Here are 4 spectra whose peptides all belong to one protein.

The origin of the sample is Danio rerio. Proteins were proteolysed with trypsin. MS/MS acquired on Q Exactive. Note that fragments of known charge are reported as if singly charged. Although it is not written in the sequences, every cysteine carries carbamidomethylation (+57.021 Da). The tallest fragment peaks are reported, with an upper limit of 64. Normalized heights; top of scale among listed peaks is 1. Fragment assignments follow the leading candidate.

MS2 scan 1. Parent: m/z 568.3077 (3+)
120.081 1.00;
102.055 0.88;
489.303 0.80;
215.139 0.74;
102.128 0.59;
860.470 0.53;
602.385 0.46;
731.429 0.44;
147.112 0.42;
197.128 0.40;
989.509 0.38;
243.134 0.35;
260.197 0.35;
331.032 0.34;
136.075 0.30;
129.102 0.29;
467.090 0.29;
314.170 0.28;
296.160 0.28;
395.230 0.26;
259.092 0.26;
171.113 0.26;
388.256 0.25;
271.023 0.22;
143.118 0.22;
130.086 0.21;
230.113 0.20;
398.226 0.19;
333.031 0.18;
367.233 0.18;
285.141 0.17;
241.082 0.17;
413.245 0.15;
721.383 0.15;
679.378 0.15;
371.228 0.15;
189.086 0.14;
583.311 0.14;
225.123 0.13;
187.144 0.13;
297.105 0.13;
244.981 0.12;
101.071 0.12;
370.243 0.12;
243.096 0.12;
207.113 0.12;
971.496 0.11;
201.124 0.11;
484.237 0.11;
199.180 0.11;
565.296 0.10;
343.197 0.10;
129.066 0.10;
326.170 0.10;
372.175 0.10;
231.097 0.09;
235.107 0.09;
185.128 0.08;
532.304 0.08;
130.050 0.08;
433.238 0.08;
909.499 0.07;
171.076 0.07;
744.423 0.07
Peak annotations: 101.071 (Imm-Q) | 102.055 (a1) | 129.102 (y1-H2O) | 130.086 (y1-NH3) | 143.118 (int AV-CO) | 147.112 (y1) | 171.076 (int ST-H2O) | 171.113 (int AV) | 185.128 (int IA) | 189.086 (int ST) | 215.139 (a2) | 225.123 (b2-H2O) | 230.113 (int TQ) | 231.097 (int EE-CO) | 241.082 (int EE-H2O) | 243.134 (b2) | 259.092 (int EE) | 260.197 (y2) | 296.160 (b3-H2O) | 314.170 (b3) | 343.197 (int LTQ) | 370.243 (y3-H2O) | 371.228 (y3-NH3) | 372.175 (int LEE) | 388.256 (y3) | 395.230 (b4-H2O) | 489.303 (y4) | 583.311 (b6-H2O) | 602.385 (y5) | 731.429 (y6) | 860.470 (y7) | 971.496 (y8-H2O) | 989.509 (y8)
Possible peptides:
  EIAVSTLEEELTQLK | 99%

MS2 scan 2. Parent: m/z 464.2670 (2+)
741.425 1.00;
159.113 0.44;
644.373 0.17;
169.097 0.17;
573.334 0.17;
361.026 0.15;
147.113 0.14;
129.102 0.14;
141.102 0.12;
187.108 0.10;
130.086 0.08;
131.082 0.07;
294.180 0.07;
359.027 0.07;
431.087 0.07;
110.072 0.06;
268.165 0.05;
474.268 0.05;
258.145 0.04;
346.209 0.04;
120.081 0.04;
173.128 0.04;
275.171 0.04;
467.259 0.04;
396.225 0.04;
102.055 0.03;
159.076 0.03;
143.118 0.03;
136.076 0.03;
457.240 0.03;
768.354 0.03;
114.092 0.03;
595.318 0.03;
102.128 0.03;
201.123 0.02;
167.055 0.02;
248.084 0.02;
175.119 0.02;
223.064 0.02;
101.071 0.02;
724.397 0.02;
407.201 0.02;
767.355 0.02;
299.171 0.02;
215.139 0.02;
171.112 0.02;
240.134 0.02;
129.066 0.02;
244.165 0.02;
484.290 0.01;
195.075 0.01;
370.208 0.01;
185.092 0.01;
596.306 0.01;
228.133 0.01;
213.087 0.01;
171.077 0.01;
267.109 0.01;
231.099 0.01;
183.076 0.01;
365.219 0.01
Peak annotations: 101.071 (Imm-Q) | 129.102 (y1-H2O) | 130.086 (y1-NH3) | 143.118 (int AV-CO) | 147.113 (y1) | 159.113 (a2) | 169.097 (b2-H2O) | 171.112 (int AV) | 187.108 (b2) | 228.133 (int VQ) | 258.145 (y2-NH3) | 268.165 (int VPA) | 275.171 (y2) | 299.171 (int AVQ) | 346.209 (y3) | 370.208 (int AVQA) | 396.225 (int PAVQ) | 457.240 (y4-NH3) | 467.259 (int PAVQA) | 474.268 (y4) | 573.334 (y5) | 595.318 (int PAVQAQ) | 644.373 (y6) | 724.397 (y7-NH3) | 741.425 (y7)
Possible peptides:
  SVPAVQAQK | 99%

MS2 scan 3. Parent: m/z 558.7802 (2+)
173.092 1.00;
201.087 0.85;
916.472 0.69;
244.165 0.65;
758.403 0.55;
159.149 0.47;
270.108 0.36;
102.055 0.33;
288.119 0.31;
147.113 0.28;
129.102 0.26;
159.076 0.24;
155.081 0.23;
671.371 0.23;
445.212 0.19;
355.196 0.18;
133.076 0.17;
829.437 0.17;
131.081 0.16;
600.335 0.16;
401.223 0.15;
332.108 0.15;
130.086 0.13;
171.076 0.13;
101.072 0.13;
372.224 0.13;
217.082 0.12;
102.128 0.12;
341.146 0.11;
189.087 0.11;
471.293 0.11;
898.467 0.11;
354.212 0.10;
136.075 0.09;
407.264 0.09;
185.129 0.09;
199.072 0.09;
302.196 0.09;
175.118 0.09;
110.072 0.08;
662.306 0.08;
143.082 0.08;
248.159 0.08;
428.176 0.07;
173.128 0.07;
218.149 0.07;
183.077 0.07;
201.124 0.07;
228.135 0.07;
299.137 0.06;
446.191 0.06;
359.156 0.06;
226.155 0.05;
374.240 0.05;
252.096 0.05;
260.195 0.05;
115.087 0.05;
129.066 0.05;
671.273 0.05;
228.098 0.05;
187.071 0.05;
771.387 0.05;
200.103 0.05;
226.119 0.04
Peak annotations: 101.072 (Imm-Q) | 102.055 (Imm-E) | 129.102 (y1-H2O) | 130.086 (y1-NH3) | 131.081 (int SA-CO) | 147.113 (y1) | 159.076 (int SA) | 173.092 (a2) | 183.077 (b2-H2O) | 189.087 (int ES-CO) | 199.072 (int ES-H2O) | 201.087 (b2) | 217.082 (int ES) | 226.119 (int QP) | 226.155 (y2-H2O) | 228.135 (int VQ) | 244.165 (y2) | 270.108 (b3-H2O) | 288.119 (b3) | 341.146 (b4-H2O) | 354.212 (y3-H2O) | 355.196 (y3-NH3) | 359.156 (b4) | 372.224 (y3) | 428.176 (b5-H2O) | 446.191 (b5) | 471.293 (y4) | 600.335 (y5) | 671.371 (y6) | 758.403 (y7) | 829.437 (y8) | 898.467 (y9-H2O) | 916.472 (y9)
Possible peptides:
  AESASAEVQPK | 99%

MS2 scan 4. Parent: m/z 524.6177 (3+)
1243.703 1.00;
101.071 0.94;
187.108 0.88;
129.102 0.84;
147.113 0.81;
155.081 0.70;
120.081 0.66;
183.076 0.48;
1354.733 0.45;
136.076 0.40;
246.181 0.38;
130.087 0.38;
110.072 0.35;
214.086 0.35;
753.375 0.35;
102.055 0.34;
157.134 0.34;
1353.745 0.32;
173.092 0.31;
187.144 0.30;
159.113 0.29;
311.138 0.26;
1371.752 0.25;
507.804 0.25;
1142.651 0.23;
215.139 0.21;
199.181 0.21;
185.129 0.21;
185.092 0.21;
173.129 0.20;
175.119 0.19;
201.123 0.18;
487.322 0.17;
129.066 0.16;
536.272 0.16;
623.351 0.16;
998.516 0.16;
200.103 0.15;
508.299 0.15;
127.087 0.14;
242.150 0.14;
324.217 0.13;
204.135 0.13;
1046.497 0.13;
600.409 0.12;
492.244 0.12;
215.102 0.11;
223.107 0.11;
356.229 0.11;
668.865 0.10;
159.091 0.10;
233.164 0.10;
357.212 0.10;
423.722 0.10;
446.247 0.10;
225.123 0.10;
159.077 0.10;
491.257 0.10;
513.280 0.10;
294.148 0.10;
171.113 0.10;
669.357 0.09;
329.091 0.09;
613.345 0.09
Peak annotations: 101.071 (Imm-Q) | 102.055 (a1) | 129.102 (y1-H2O) | 130.087 (y1-NH3) | 147.113 (y1) | 173.092 (a2) | 183.076 (b2-H2O) | 246.181 (y2) | 311.138 (b3-H2O) | 356.229 (y6-H2O(2+)) | 357.212 (y3-NH3) | 487.322 (y4) | 507.804 (y8(2+)) | 600.409 (y5) | 613.345 (y10-H2O(2+)) | 1142.651 (y9) | 1243.703 (y10) | 1353.745 (y11-H2O) | 1354.733 (y11-NH3) | 1371.752 (y11)
Possible peptides:
  EAQTQREELLQVK | 99%

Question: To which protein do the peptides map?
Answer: Ribosome-binding protein 1a (rrbp1a, B8A4D7).

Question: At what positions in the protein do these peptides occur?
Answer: SVPAVQAQK (143-151), AESASAEVQPK (428-438), EIAVSTLEEELTQLK (838-852), EAQTQREELLQVK (1179-1191).

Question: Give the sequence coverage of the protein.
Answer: A total of 48 of 1336 residues (4%).